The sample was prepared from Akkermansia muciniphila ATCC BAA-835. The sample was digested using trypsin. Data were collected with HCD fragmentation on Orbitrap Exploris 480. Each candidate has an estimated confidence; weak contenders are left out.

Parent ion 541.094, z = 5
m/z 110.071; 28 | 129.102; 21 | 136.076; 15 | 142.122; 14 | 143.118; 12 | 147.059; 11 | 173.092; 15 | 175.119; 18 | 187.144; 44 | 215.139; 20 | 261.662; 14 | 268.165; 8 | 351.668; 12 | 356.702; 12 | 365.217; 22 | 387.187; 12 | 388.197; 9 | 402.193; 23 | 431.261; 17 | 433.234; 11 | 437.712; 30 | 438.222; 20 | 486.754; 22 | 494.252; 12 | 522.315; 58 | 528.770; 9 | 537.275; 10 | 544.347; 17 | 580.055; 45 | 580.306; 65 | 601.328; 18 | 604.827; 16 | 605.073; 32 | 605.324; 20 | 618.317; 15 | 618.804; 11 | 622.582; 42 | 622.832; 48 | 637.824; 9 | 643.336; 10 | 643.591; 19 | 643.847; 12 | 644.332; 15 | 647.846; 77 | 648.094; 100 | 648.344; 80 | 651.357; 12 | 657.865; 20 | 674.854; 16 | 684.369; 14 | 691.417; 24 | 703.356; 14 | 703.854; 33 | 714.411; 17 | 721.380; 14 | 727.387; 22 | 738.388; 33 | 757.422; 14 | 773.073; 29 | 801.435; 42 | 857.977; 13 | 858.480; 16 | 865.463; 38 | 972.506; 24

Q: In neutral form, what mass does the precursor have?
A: (m/z − 1.00728) × 5 = 2700.434 Da.

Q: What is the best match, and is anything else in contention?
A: ITAVHEAGHAIC[Propionamide]LLKTPHSEPLHR
ID confidence: probable
Runners-up: none

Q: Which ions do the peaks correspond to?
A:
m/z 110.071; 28 [immonium H] | 129.102; 21 [unassigned] | 136.076; 15 [unassigned] | 142.122; 14 [unassigned] | 143.118; 12 [unassigned] | 147.059; 11 [unassigned] | 173.092; 15 [unassigned] | 175.119; 18 [y1] | 187.144; 44 [a2] | 215.139; 20 [b2] | 261.662; 14 [y4²⁺] | 268.165; 8 [b3-H2O] | 351.668; 12 [unassigned] | 356.702; 12 [unassigned] | 365.217; 22 [unassigned] | 387.187; 12 [unassigned] | 388.197; 9 [unassigned] | 402.193; 23 [unassigned] | 431.261; 17 [unassigned] | 433.234; 11 [unassigned] | 437.712; 30 [unassigned] | 438.222; 20 [unassigned] | 486.754; 22 [y8²⁺] | 494.252; 12 [b10²⁺] | 522.315; 58 [y4] | 528.770; 9 [y9-NH3²⁺] | 537.275; 10 [y9²⁺] | 544.347; 17 [unassigned] | 580.055; 45 [unassigned] | 580.306; 65 [unassigned] | 601.328; 18 [y10²⁺] | 604.827; 16 [unassigned] | 605.073; 32 [unassigned] | 605.324; 20 [unassigned] | 618.317; 15 [unassigned] | 618.804; 11 [unassigned] | 622.582; 42 [unassigned] | 622.832; 48 [unassigned] | 637.824; 9 [b12²⁺] | 643.336; 10 [unassigned] | 643.591; 19 [unassigned] | 643.847; 12 [unassigned] | 644.332; 15 [unassigned] | 647.846; 77 [unassigned] | 648.094; 100 [unassigned] | 648.344; 80 [unassigned] | 651.357; 12 [unassigned] | 657.865; 20 [y11²⁺] | 674.854; 16 [unassigned] | 684.369; 14 [b19³⁺] | 691.417; 24 [unassigned] | 703.356; 14 [unassigned] | 703.854; 33 [unassigned] | 714.411; 17 [y12²⁺] | 721.380; 14 [unassigned] | 727.387; 22 [b20³⁺] | 738.388; 33 [y6] | 757.422; 14 [unassigned] | 773.073; 29 [y20³⁺] | 801.435; 42 [y13²⁺] | 857.977; 13 [y14²⁺] | 858.480; 16 [y14²⁺ iso1] | 865.463; 38 [unassigned] | 972.506; 24 [y8]